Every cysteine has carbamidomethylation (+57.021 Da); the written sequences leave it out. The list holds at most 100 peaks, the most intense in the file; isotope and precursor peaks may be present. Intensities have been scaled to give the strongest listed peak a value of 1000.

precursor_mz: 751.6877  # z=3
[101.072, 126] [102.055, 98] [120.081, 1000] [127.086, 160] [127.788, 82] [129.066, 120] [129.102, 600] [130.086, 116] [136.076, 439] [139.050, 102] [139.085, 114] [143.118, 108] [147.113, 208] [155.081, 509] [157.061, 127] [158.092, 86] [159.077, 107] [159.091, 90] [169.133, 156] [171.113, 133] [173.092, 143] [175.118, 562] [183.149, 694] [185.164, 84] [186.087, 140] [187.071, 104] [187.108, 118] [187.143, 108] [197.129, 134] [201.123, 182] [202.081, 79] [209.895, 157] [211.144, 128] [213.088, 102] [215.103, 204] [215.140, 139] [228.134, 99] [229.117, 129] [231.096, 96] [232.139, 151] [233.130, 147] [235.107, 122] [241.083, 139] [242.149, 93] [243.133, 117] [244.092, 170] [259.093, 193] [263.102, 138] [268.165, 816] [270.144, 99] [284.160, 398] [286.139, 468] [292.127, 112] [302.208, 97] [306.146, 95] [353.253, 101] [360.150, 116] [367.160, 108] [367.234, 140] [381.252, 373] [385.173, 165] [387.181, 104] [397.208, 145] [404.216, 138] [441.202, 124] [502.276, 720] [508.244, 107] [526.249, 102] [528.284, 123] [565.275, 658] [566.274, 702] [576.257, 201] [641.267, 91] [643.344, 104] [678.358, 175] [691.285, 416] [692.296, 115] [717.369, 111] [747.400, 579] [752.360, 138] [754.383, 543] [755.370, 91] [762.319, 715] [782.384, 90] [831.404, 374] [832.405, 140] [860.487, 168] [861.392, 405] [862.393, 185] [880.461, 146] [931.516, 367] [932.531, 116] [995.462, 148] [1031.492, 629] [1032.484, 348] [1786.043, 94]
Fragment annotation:
175.118: y1 +R
232.139: y2 +G
508.244: y4 +FE
565.275: y5 +G
678.358: y6 +I
880.461: y8 +TT
995.462: y9 +D
215.103: b2 +VD
286.139: b3 +A
158.092: y1-17
187.108: a2
101.072: imm(Q)
102.055: imm(E)
120.081: imm(F)
Top candidate: VDALSDETADQLDTTIGFEGR (high, 90%)
Modifications: none | Calculated monoisotopic mass: 2252.0445 Da | Error: -1.4 ppm | Explained intensity: 19% | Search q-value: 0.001 | Protein: Nop domain-containing protein (PHATRDRAFT_19552, B7FW92) | Location: 383-403 | Protein's organism: Phaeodactylum tricornutum | Precursor neutral mass: 2252.041 Da | Stretches of unproven order: V1-D2, L4-L12, F18-E19

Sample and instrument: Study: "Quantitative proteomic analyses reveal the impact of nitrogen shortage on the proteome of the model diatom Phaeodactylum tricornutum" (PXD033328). Sampled organism(s): Phaeodactylum tricornutum. Sample conditions: strain: Pt1 CCMP2561; material: cells; time: 7 days. Digestion: trypsin. The spectra come from Q Exactive HF, and fragmentation was by HCD.